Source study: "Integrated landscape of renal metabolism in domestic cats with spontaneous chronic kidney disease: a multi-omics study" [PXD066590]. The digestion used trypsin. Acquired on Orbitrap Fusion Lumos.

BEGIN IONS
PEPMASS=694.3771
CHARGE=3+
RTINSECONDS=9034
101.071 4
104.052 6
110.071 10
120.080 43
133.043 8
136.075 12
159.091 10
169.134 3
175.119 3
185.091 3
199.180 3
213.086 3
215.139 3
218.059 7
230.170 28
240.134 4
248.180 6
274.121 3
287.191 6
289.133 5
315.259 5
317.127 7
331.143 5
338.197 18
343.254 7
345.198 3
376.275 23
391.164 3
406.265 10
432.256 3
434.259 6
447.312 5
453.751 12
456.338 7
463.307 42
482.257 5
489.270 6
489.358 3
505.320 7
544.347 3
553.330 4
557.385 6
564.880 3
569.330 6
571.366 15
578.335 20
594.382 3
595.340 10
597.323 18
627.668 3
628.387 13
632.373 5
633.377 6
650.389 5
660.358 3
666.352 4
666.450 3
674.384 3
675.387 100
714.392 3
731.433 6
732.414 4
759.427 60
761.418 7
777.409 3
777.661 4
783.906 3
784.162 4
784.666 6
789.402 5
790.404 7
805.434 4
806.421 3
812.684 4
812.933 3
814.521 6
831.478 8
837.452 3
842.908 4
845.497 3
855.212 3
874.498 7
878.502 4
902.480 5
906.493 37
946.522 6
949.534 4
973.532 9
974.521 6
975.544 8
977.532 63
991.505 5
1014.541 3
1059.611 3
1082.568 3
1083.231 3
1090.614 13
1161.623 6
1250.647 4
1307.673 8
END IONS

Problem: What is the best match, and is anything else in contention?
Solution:
1) (tmt)-ILDGMFAIC(cam)GVPDSK(tmt), 99%

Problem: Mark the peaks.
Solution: 104.052: Imm-M; 120.080: Imm-F; 133.043: Imm-C(cam); 185.091: PD-CO internal; 213.086: PD internal; 218.059: C(cam)G internal; 230.170: whole tag; 274.121: IC(cam) internal; 315.259: a1; 317.127: C(cam)GV internal; 331.143: IC(cam)G internal; 338.197: y4(2+); 343.254: b1; 376.275: y1; 456.338: b2; 463.307: y2; 571.366: b3; 578.335: y3; 628.387: b4; 675.387: y4; 731.433: a5; 759.427: b5; 831.478: y6; 878.502: a6; 906.493: b6; 949.534: a7; 977.532: b7; 991.505: y7; 1090.614: b8; 1250.647: b9; 1307.673: b10

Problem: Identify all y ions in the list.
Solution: y1, y2, y3, y4, y6 and y7.

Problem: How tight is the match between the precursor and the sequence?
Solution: m/z calculated: 694.3774. Resulting error: -0.4 ppm.